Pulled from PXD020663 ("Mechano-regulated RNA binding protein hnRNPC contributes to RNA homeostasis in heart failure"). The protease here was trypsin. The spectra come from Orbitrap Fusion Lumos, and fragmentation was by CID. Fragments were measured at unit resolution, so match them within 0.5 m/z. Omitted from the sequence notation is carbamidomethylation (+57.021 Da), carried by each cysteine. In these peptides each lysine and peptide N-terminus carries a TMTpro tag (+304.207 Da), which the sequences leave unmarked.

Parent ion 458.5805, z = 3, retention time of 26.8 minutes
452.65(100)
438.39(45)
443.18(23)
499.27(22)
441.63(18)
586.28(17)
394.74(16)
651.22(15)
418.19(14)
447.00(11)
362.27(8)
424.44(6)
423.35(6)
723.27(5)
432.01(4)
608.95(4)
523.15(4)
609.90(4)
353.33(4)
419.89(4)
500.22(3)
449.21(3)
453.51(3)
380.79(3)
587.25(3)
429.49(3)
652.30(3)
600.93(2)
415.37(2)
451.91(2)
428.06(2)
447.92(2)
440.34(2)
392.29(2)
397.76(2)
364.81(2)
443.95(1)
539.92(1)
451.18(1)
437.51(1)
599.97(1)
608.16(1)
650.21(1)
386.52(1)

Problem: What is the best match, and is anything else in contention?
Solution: SMQHSPNLR
Conf.: 98%

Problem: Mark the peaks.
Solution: 452.65 [precursor-H2O+++]; 438.39 [b5++]; 499.27 [y4]; 586.28 [y5]; 394.74 [b4++]; 651.22 [b3]; 362.27 [y6++]; 723.27 [y6]; 523.15 [b2]; 500.22 [y4 iso1]; 587.25 [y5 iso1]; 652.30 [b3 iso1]

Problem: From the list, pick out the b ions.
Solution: b2, b3, b4 and b5.